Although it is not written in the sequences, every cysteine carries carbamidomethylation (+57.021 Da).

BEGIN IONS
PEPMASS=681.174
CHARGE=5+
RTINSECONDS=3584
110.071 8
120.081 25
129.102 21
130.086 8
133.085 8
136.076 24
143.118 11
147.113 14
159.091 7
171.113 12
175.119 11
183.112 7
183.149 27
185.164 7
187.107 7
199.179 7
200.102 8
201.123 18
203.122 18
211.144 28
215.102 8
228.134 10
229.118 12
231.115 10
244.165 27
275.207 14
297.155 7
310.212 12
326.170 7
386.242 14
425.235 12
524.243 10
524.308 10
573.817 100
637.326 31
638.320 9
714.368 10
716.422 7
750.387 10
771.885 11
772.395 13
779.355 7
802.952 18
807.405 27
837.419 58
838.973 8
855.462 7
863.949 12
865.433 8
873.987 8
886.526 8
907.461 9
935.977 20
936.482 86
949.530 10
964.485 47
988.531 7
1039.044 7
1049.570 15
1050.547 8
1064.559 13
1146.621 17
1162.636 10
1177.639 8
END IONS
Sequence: GSGNLEAIHIIKKLGGSLADSYLDEGFLLDKK, probability 0.90
Modified residues: none
Formula: C153H249N39O48
Matched intensity: 29%
Cleavages seen: 12 of 31
Protein: T-complex protein 1 subunit beta (CCT2, P78371)
Protein positions: 192-223
Taxon: Homo sapiens
Observed mass: 3400.834 Da
Fragment annotation:
m/z 110.07: immonium H
m/z 120.08: immonium F
m/z 129.10: y1-H2O
m/z 130.09: y1-NH3
m/z 136.08: immonium Y
m/z 147.11: y1
m/z 187.11: y3-NH3²⁺
m/z 228.13: internal-LGG
m/z 275.21: y2
m/z 714.37: y12²⁺
m/z 771.89: y13²⁺
m/z 807.41: y14²⁺
m/z 863.95: y15²⁺
m/z 907.46: y16²⁺
m/z 935.98: y17²⁺
m/z 949.53: y8
m/z 964.49: y18²⁺
m/z 1064.56: y9
m/z 1177.64: y10

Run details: In terms of species, the sample is from Homo sapiens. Enzyme: trypsin. Ions fragmented via HCD.